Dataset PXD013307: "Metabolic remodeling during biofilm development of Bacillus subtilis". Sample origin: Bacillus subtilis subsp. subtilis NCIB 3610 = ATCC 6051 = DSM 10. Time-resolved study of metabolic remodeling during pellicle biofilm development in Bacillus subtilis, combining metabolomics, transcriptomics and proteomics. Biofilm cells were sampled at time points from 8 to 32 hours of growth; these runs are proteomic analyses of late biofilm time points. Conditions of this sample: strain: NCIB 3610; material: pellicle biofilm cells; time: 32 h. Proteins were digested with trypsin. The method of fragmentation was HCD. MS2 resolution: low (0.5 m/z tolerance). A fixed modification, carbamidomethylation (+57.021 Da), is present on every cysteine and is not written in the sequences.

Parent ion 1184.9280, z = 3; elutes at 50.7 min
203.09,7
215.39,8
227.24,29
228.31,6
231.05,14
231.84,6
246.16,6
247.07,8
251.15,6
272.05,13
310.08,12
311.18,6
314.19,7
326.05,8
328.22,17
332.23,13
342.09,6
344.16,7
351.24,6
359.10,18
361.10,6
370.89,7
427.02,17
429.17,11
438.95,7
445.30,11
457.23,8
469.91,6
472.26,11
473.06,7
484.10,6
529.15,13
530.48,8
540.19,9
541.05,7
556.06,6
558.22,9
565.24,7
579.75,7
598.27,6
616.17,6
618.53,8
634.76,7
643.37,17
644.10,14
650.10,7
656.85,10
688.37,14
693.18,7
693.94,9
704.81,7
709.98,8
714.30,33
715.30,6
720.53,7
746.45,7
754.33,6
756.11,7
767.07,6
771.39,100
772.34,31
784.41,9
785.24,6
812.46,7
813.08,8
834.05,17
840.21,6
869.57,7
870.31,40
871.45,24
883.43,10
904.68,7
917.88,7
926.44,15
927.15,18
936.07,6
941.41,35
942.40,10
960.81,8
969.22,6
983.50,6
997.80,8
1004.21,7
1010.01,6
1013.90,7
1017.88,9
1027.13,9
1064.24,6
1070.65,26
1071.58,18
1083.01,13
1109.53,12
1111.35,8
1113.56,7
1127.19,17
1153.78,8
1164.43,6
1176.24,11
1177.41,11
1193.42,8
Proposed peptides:
  ILTETPGTYHHSVMVANLSEAACEAVGANGLLAR (99%)
Molecular formula: C152H246N44O50S2
Monoisotopic mass: 3551.7501 Da
Mass error: +3.4 ppm
Explained intensity: 46%
Bonds covered: 18 of 33
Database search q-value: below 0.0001
Protein match: Cyclic-di-AMP phosphodiesterase PgpH (pgpH, P46344)
Protein's organism: Bacillus subtilis
Measured neutral mass: 3551.762 Da
Order not fixed by the main ion series: P6-H10, H11-M14, A16-N17, L18-C23, A33-R34
Peak annotations:
- 246.16: y2
- 359.10: y3
- 472.26: y4
- 529.15: y5
- 643.37: y6
- 714.30: y7
- 771.39: y8
- 870.31: y9
- 941.41: y10
- 1070.65: y11
- 227.24: b2
- 328.22: b3
- 457.23: b4
- 558.22: b5
- 1113.56: b10
- 784.41: b14(2+)
- 834.05: b15(2+)
- 926.44: b17(2+)
- 310.08: b3-H2O
- 540.19: b5-H2O
- 715.30: y7+i
- 772.34: y8+i
- 871.45: y9+i
- 942.40: y10+i
- 1071.58: y11+i